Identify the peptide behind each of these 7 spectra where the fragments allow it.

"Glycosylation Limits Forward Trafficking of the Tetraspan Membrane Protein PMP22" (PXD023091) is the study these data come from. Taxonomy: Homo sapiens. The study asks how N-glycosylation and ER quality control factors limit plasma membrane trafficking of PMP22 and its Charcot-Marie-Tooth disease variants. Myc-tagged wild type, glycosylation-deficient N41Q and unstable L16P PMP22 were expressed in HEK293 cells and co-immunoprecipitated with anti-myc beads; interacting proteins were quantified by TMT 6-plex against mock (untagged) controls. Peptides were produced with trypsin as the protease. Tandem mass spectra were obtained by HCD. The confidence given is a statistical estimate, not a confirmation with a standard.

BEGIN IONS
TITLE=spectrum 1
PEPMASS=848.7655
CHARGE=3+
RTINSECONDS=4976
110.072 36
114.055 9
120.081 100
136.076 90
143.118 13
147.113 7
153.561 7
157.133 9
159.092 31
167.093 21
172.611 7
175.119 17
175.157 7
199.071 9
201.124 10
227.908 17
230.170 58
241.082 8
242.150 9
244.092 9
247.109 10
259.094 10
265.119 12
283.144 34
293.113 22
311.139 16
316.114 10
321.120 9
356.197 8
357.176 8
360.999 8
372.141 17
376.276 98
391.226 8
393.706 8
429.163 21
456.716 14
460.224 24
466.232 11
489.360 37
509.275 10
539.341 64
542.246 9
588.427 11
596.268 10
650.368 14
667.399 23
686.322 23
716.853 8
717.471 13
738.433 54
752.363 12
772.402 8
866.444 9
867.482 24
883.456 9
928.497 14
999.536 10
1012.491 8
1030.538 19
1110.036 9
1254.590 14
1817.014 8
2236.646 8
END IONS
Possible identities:
#1 NGPSLTEALENAGIFYEAQYK(tmt) (confidence 90%)
Modifications: a TMT 6/10/11-plex tag on K21
Backbone bonds with an ion: 9 of 20
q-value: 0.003
Measured neutral mass: 2543.275 Da
Peaks accounted for: 120.081 (immonium F), 136.076 (immonium Y), 201.124 (int. SL), 230.170 (tag ion), 242.150 (int. AGI), 244.092 (int. EN), 265.119 (int. YE-CO), 283.144 (int. FY-CO), 293.113 (int. YE), 311.139 (int. FY), 357.176 (int. LEN), 376.276 (y1), 539.341 (y2), 650.368 (y3-NH3), 667.399 (y3), 738.433 (y4), 752.363 (b8-H2O), 867.482 (y5), 883.456 (b9), 1012.491 (b10), 1030.538 (y6), 1254.590 (b13)

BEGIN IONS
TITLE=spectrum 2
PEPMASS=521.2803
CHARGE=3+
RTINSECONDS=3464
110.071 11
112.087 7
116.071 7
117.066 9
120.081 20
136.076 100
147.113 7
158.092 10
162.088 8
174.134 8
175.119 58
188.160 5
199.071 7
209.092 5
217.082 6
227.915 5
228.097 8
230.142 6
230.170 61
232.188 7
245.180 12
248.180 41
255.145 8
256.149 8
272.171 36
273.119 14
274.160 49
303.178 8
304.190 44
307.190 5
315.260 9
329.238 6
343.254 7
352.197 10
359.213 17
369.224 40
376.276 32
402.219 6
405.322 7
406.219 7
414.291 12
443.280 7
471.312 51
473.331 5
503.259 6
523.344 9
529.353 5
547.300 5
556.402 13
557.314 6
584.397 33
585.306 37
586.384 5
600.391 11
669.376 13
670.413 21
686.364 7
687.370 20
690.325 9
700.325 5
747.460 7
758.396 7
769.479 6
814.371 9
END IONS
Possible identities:
#1 (tmt)-IAGLYNDSEPPR via the M+1 peak (confidence 99%)
Modifications: a TMT 6/10/11-plex tag on the N-terminus
Backbone bonds with an ion: 9 of 11
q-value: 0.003
Measured neutral mass: 1560.819 Da (M+1 peak)
Peaks accounted for: 112.087 (immonium R-NH3), 136.076 (immonium Y), 158.092 (y1-NH3), 175.119 (y1), 199.071 (int. SE-H2O), 217.082 (int. SE), 230.170 (tag ion), 255.145 (y2-NH3), 272.171 (y2), 315.260 (a1), 343.254 (b1), 352.197 (y3-NH3), 369.224 (y3), 414.291 (b2), 471.312 (b3), 556.402 (a4), 584.397 (b4), 700.325 (y6), 747.460 (b5), 814.371 (y7)

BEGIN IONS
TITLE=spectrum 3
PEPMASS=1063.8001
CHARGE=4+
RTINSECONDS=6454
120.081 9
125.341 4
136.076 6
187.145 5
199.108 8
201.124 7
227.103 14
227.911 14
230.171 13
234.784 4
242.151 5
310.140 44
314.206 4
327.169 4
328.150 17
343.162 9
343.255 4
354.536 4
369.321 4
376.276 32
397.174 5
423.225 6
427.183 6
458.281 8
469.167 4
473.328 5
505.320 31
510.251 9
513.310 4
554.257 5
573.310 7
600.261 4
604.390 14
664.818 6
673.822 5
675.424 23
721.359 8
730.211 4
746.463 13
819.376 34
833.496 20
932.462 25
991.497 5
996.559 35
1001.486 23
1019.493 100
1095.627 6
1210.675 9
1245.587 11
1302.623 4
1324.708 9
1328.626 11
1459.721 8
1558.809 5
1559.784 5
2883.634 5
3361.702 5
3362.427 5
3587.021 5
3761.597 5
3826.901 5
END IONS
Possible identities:
#1 (tmt)-LDDMDLSPETLVGGENGALVEVESLLDNVYSAAVEK(tmt) via the M+2 peak (confidence 95%)
Modifications: a TMT 6/10/11-plex tag on the N-terminus and a TMT 6/10/11-plex tag on K36
Backbone bonds with an ion: 17 of 35
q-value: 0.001
Measured neutral mass: 4251.171 Da (M+2 peak)
Peaks accounted for: 136.076 (immonium Y), 199.108 (int. PE-CO), 201.124 (int. LS), 227.103 (int. PE), 230.171 (tag ion), 242.151 (int. GAL), 310.140 (int. PET-H2O), 314.206 (int. TLV), 328.150 (int. PET), 343.162 (int. LDN), 343.255 (b1), 376.276 (y1), 458.281 (b2), 505.320 (y2), 573.310 (b3), 604.390 (y3), 675.424 (y4), 746.463 (y5), 819.376 (b5), 833.496 (y6), 932.462 (b6), 991.497 (a7), 996.559 (y7), 1001.486 (b7-H2O), 1019.493 (b7), 1095.627 (y8), 1245.587 (b9), 1324.708 (y10), 1328.626 (b10-H2O), 1459.721 (b11)

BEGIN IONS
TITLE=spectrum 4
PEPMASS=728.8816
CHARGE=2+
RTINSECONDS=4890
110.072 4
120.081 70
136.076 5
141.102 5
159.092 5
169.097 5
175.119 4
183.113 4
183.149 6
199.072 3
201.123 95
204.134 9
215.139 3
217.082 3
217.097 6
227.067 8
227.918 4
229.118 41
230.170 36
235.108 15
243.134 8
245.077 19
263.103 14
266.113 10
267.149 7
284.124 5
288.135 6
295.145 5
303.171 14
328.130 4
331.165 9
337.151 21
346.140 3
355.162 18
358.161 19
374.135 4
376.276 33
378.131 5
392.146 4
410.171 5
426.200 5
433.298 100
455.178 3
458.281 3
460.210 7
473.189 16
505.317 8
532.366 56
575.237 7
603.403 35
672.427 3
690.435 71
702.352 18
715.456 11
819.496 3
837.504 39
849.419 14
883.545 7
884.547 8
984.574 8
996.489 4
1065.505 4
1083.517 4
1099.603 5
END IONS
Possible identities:
#1 DLEDFFSAVGK(tmt) (confidence 99%)
Modifications: a TMT 6/10/11-plex tag on K11
Backbone bonds with an ion: 9 of 10
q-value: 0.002
Measured neutral mass: 1455.749 Da
Peaks accounted for: 120.081 (immonium F), 201.123 (a2), 215.139 (int. LE-CO), 217.082 (int. ED-CO), 217.097 (int. FS-H2O), 227.067 (int. ED-H2O), 229.118 (b2), 230.170 (tag ion), 235.108 (int. FS), 243.134 (int. LE), 245.077 (int. ED), 263.103 (int. DF), 267.149 (int. FF-CO), 295.145 (int. FF), 358.161 (b3), 374.135 (int. EDF-H2O), 376.276 (y1), 392.146 (int. EDF), 410.171 (int. DFF), 433.298 (y2), 455.178 (b4-H2O), 473.189 (b4), 532.366 (y3), 603.403 (y4), 672.427 (y5-H2O), 690.435 (y5), 819.496 (y6-H2O), 837.504 (y6), 984.574 (y7), 1099.603 (y8)

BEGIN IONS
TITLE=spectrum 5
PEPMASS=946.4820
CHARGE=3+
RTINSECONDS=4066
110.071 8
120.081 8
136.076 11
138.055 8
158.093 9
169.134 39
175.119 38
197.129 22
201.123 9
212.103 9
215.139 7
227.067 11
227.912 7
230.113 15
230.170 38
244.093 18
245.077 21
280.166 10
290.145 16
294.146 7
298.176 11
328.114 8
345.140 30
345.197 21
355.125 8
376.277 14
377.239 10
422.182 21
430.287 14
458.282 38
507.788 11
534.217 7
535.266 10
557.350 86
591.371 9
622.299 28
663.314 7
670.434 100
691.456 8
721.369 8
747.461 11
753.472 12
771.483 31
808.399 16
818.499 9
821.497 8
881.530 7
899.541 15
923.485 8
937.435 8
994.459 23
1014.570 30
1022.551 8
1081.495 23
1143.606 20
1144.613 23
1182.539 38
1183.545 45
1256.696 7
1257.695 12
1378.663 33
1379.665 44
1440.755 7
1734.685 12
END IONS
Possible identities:
#1 (tmt)-DIVITQDELSNPVTSGESVSISC(cam)R via the M+2 peak (confidence 99%)
Modifications: a TMT 6/10/11-plex tag on the N-terminus and carbamidomethylation on C23
Backbone bonds with an ion: 20 of 23
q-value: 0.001
Measured neutral mass: 2836.424 Da (M+2 peak)
Peaks accounted for: 158.093 (y1-NH3), 169.134 (int. PV-CO), 175.119 (y1), 197.129 (int. PV), 201.123 (int. LS), 212.103 (int. NP), 215.139 (int. IT), 227.067 (int. DE-H2O), 230.113 (int. TQ), 230.170 (tag ion), 244.093 (int. QD), 245.077 (int. DE), 280.166 (int. PVT-H2O), 298.176 (int. PVT), 345.140 (int. TQD), 345.197 (b1), 422.182 (y3), 430.287 (a2), 458.282 (b2), 535.266 (y4), 557.350 (b3), 622.299 (y5), 670.434 (b4), 721.369 (y6), 753.472 (b5-H2O), 771.483 (b5), 808.399 (y7), 881.530 (b6-H2O), 899.541 (b6), 937.435 (y8), 994.459 (y9), 1014.570 (b7), 1081.495 (y10), 1143.606 (b8), 1144.613 (b8 isotope), 1182.539 (y11), 1183.545 (y11 isotope), 1256.696 (b9), 1257.695 (b9 isotope), 1378.663 (y13), 1379.665 (y13 isotope), 1440.755 (b11-NH3)

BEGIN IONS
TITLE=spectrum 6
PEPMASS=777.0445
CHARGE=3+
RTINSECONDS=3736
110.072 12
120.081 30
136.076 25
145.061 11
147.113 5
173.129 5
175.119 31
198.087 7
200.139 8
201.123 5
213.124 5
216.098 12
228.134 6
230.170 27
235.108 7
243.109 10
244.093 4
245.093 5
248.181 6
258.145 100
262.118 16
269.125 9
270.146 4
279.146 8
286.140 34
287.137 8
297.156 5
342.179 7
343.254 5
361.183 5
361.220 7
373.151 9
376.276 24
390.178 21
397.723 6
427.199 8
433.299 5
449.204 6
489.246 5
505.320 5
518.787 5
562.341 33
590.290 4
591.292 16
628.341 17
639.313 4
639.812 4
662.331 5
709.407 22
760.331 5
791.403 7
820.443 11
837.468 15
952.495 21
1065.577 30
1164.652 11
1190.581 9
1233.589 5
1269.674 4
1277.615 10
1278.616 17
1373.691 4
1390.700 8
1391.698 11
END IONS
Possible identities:
#1 (tmt)-N(deam)GYGTPMTSNAVRM(ox)EAVER (confidence 25%)
#2 (tmt)-M(ox)REEEETMREQEEK(tmt) via the M+1 peak (confidence 15%)
#3 (tmt)-NGYGTPMTSNAVRM(ox)EAVER via the M+1 peak (confidence 5%)
#4 (tmt)-NGYGTPMTSN(deam)AVRM(ox)EAVER (confidence 5%)
Measured neutral mass: 2328.112 Da
Peaks accounted for under the best match: 136.076 (immonium Y), 175.119 (y1), 230.170 (tag ion), 287.137 (y2-NH3), 639.313 (y11++), 639.812 (y11++ isotope), 1190.581 (y10), 1277.615 (y11)

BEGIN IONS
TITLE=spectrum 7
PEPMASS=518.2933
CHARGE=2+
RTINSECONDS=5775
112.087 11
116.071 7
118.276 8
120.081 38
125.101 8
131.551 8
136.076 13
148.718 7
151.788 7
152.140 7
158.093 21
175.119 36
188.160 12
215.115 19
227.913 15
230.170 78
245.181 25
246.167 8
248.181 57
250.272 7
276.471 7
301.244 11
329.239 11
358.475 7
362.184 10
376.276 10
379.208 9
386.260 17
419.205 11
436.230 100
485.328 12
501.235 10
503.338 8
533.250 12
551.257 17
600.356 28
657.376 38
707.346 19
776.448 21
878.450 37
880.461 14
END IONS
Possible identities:
#1 (tmt)-VGVN(deam)GFGR (confidence 99%)
Modifications: a TMT 6/10/11-plex tag on the N-terminus and deamidation on N4
Backbone bonds with an ion: 6 of 7
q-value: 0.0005
Measured neutral mass: 1034.572 Da
Peaks accounted for: 112.087 (immonium R-NH3), 120.081 (immonium F), 158.093 (y1-NH3), 175.119 (y1), 215.115 (y2-NH3), 230.170 (tag ion), 301.244 (a1), 329.239 (b1), 362.184 (y3-NH3), 379.208 (y3), 386.260 (b2), 419.205 (y4-NH3), 436.230 (y4), 485.328 (b3), 551.257 (y5), 600.356 (b4), 657.376 (b5), 707.346 (y7)